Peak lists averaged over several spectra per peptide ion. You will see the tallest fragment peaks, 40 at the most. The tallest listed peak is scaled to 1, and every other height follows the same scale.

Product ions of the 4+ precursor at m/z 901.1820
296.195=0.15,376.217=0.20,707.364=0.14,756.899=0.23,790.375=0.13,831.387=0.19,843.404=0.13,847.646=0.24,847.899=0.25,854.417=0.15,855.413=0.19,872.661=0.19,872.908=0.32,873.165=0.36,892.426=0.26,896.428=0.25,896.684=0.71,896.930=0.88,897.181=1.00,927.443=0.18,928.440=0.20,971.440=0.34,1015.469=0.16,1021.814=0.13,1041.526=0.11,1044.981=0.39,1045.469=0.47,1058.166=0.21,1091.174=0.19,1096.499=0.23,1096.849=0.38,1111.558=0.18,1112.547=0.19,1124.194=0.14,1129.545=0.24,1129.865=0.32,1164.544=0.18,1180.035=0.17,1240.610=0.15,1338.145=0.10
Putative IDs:
1. LTVDKSRWQQ[+0.9840]GNVFSC[+57.0215]SVMHEALHNHYTQK 40%
2. LTVDKSRWQ[+0.9840]QGNVFSC[+57.0215]SVMHEALHNHYTQK 30%
3. LTVDKSRWQQGN[+0.9840]VFSC[+57.0215]SVMHEALHNHYTQK 5%
4. LTVDKSR[+0.9840]WQQGNVFSC[+57.0215]SVMHEALHNHYTQK 5%
5. something else 20%
Assigned peaks under the best match:
- 296.195: b3-H2O
- 376.217: y3
- 790.375: y6
- 847.646: y28⁴⁺
- 847.899: y14²⁺
- 872.908: y29⁴⁺
- 873.165: y29⁴⁺ iso1
- 892.426: b23³⁺
- 896.684: p-H2O⁴⁺
- 896.930: p-NH3⁴⁺
- 897.181: p-NH3⁴⁺ iso1
- 927.443: y7
- 928.440: y7 iso1
- 971.440: y16²⁺
- 1021.814: b26³⁺
- 1044.981: y17²⁺
- 1045.469: y17²⁺ iso1
- 1096.849: y27³⁺
- 1111.558: y9
- 1112.547: y9 iso1
- 1129.865: y28³⁺
- 1180.035: y20²⁺
- 1240.610: y10
- 1338.145: b23²⁺

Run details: The peptide ions were fragmented by HCD.